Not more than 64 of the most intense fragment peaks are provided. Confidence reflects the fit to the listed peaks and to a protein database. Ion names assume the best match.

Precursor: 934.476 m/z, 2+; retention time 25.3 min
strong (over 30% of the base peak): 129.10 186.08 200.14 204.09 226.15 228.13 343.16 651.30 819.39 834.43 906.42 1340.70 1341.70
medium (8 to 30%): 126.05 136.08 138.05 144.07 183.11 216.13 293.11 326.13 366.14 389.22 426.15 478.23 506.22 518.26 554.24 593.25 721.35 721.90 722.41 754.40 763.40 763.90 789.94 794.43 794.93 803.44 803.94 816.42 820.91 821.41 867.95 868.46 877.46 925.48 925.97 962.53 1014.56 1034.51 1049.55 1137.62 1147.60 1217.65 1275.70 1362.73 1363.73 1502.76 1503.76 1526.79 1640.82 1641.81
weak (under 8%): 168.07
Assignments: Imm-Y (136.08) | a_2 (200.14) | int SK (216.13) | int PK (226.15) | b_2 (228.13) | int YE (293.11) | b_3-NH3 (326.13) | b_3 (343.16) | int PKY (389.22) | y_3 (426.15) | a_4 (478.23) | b_4 (506.22) | int PKYE (518.26) | y_4 (554.24) | b_5 (593.25) | y_5 (651.30) | b_6 (721.35) | b_13(2+) (721.90) | b_13(2+)+i (722.41) | y_13(2+) (763.40) | y_13(2+)+i (763.90) | b_14-H2O(2+) (794.43) | b_14-H2O(2+)+i (794.93) | b_14(2+) (803.44) | b_14(2+)+i (803.94) | b_7-H2O (816.42) | y_7 (819.39) | y_14(2+) (820.91) | y_14(2+)+i (821.41) | b_7 (834.43) | b_15(2+) (867.95) | b_15(2+)+i (868.46) | y_15(2+) (877.46) | y_8 (906.42) | precursor-H2O(2+) (925.48) | precursor-NH3(2+) (925.97) | b_8 (962.53) | y_9 (1034.51) | b_9 (1049.55) | y_10 (1147.60) | b_11 (1217.65) | y_11 (1275.70) | y_12 (1362.73) | y_12+i (1363.73) | y_14 (1640.82) | y_14+i (1641.81)
Top candidate: NIDYSKIKSPAPKYED
How sure: 0.99
Mods: none; Theoretical neutral mass: 1866.9363 Da; Matched intensity: 73%; Residues the ladder does not order: P10-A11

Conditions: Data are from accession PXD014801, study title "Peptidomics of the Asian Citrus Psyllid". Organism of origin: Diaphorina citri. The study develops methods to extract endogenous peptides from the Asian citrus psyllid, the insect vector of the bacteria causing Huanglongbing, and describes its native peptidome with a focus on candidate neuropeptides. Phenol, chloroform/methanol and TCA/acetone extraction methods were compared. Peptides analyzed as is, no protease digest. Measured on Orbitrap Fusion Lumos.